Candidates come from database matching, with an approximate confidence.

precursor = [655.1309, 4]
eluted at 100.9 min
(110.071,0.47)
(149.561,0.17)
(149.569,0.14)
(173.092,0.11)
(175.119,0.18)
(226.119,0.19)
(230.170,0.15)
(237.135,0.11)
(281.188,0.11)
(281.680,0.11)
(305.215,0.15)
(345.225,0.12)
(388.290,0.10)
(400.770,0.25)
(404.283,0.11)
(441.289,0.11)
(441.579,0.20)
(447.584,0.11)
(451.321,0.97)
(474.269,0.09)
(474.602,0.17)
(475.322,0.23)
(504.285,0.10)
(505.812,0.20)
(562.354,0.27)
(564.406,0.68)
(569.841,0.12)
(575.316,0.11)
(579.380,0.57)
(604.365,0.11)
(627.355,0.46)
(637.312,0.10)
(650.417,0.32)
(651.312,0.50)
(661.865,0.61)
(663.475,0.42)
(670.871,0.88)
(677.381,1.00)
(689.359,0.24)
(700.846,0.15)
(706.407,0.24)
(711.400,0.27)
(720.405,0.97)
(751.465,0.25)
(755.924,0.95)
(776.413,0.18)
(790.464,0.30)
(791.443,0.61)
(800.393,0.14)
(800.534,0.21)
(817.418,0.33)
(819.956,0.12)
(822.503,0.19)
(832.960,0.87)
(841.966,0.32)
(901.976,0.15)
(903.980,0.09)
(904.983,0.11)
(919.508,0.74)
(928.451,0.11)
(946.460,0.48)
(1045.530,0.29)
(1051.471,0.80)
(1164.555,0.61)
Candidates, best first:
* (+304.21)-K(+304.21)GSEQDSVAATLATAQK(+304.21)	99%
Molecular formula: C94[13C]21H196N24[15N]6O37
Precursor error: +1.6 ppm
Explained intensity: 46%
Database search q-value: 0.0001
Source protein: Coiled-coil and C2 domain-containing protein 1B (Cc2d1b, Q8BRN9)
Position in protein: 453-469
Measured neutral mass: 2616.494 Da
Order not fixed by the main ion series: K1-S3
Explained peaks: internal AT at 173.092, y2-NH3++ at 281.680, tag ion at 305.215, b3++ at 441.289, y1 at 451.321, b4++ at 505.812, y2-NH3 at 562.354, b5++ at 569.841, y2 at 579.380, b6++ at 627.355, y3 at 650.417, b7-H2O++ at 661.865, b7++ at 670.871, b8-H2O++ at 711.400, b8++ at 720.405, y4 at 751.465, b9++ at 755.924, b10++ at 791.443, y5 at 822.503, b11-H2O++ at 832.960, b11++ at 841.966, y15-NH3++ at 903.980
Another precursor seems to contribute: (+304.21)-VASDLEVEQNTEAVR [z=3] - y1 at 175.119, y3 at 345.225, y4 at 474.269, b2 at 475.322, y5 at 575.316, b4 at 677.381, y6 at 689.359, b5 at 790.464, y7 at 817.418, b6 at 919.508, y8 at 946.460, y9 at 1045.530

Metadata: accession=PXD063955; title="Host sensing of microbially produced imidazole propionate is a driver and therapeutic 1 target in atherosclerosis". Sample organism: Mus musculus. The proteins had been digested by trypsin. Run on Orbitrap Fusion, fragmented with HCD.